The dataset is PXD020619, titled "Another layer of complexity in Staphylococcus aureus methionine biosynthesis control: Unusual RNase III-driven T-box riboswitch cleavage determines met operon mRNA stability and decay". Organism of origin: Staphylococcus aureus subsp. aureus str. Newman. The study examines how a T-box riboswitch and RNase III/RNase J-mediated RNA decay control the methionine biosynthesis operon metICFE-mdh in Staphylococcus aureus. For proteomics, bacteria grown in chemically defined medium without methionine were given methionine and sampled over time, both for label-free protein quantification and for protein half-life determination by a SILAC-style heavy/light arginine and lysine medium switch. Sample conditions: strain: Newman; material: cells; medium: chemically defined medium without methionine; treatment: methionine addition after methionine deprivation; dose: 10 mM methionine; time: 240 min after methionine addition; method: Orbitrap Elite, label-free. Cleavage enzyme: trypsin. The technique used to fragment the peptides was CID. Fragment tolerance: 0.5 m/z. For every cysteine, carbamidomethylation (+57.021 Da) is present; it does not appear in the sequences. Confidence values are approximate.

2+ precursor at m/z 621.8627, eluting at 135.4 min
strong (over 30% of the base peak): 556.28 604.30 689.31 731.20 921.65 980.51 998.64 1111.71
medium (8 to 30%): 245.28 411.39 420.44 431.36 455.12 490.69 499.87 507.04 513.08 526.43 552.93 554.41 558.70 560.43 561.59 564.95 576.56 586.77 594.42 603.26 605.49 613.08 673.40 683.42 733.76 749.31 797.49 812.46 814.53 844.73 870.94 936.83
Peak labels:
| m/z | ion |
|---|---|
| 245.28 | y2 |
| 431.36 | y4 |
| 526.43 | a5 |
| 554.41 | b5 |
| 560.43 | y5 |
| 613.08 | prec-H2O++ |
| 683.42 | b6 |
| 689.31 | y6 |
| 812.46 | b7 |
| 980.51 | b9-H2O |
| 998.64 | b9 |
| 1111.71 | b10 |
Matches: {"LVEIVEESVII": 0.50, "IVEIVEESVII": 0.50}